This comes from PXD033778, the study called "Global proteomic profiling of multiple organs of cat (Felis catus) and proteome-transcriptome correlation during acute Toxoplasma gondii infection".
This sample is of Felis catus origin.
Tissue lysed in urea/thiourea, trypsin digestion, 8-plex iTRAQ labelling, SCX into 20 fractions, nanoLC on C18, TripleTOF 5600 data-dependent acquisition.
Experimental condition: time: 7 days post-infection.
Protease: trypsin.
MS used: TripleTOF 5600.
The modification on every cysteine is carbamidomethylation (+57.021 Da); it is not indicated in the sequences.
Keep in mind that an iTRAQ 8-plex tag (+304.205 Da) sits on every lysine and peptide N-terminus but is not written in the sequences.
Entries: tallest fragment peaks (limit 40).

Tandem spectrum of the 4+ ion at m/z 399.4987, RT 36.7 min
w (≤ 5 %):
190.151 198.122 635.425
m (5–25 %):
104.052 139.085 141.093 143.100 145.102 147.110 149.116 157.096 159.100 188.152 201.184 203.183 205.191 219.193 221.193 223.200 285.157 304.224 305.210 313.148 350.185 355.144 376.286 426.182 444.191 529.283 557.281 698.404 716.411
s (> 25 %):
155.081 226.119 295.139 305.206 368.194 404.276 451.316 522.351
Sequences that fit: {"VPGASMLLAK": 0.90}
Elemental formula: C58[13C]14H127N17[15N]2O18S
Theoretical neutral mass: 1593.9738 Da
Precursor mass error: -5.0 ppm
Intensity explained: 46%
Cleavages seen: 4 of 9
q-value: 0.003
Protein: methylmalonate-semialdehyde dehydrogenase (CoA acylating) (ALDH6A1, A0ABI8AAA9)
Residues: 249-258
Taxon: Felis catus
Order taken from the database: P2-S5, M6-L8
Peak identities:
451.316,y1
522.351,y2
404.276,b1
716.411,b5
698.404,b5-H2O
376.286,a1
226.119,internal-PGA
313.148,internal-PGAS
444.191,internal-PGASM
104.052,M immonium
305.210,tag ion